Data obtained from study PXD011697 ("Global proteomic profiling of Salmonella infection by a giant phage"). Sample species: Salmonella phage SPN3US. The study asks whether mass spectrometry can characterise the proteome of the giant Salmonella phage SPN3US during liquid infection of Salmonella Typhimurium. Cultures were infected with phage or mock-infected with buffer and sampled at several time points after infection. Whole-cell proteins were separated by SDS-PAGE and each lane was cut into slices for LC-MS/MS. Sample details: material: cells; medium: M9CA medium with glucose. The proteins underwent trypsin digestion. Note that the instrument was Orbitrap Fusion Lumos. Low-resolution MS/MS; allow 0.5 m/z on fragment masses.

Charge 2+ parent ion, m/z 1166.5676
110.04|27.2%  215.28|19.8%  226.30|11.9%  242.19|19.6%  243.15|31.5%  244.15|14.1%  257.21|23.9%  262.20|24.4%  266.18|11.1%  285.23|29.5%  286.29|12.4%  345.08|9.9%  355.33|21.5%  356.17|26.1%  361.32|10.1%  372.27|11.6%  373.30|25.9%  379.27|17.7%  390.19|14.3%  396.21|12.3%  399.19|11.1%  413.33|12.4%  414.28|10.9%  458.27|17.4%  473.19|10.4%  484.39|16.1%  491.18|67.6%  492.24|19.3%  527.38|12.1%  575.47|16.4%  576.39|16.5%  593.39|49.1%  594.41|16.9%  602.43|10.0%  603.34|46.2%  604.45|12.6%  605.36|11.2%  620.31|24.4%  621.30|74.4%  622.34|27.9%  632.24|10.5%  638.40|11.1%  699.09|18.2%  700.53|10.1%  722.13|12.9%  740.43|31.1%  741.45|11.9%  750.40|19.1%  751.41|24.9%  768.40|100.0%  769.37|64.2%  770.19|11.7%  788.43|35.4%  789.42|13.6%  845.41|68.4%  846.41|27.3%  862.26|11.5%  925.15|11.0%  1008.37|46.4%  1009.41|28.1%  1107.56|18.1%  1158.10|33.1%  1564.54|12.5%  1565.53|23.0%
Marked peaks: y(2)+ +DK (262.20); y(3)+ +Q (390.19); y(4)+ +T (491.18); y(5)+ +E (620.31); y(7)+ +PA (788.43); y(8)+ +G (845.41); y(9)+ +Y (1008.37); y(16)++ (925.15); b(2)+ +EL (243.15); b(3)+ +L (356.17); b(4)+ +Q (484.39); b(5)+ +H (621.30); b(6)+ +F (768.40); y(3)-H2O+ (372.27); y(4)-H2O+ (473.19); b(5)-H2O+ (603.34); b(6)-H2O+ (750.40); b(6)-NH3+ (751.41); a(2)+ (215.28); a(5)+ (593.39); a(6)+ (740.43); y(10)+ or b(9)-NH3+ (1107.56); imm. H (110.04); y(4)+ isotope (492.24); b(5)-H2O+ isotope (604.45); b(5)+ isotope (622.34); b(6)+ isotope (769.37); y(7)+ isotope (789.42); y(8)+ isotope (846.41); y(9)+ isotope (1009.41)
Possible identities:
#1 ELLQHFPQMTVYGPAETQDK (prob. 0.99)
Mods: none
Chemical formula: C104H158N26O33S
Monoisotopic mass: 2331.1205 Da
Precursor mass error: +0.0 ppm
Intensity explained: 66%
Bonds covered: 12 of 19
Stretches of unproven order: E1-L2, P7-V11, P14-A15, D19-K20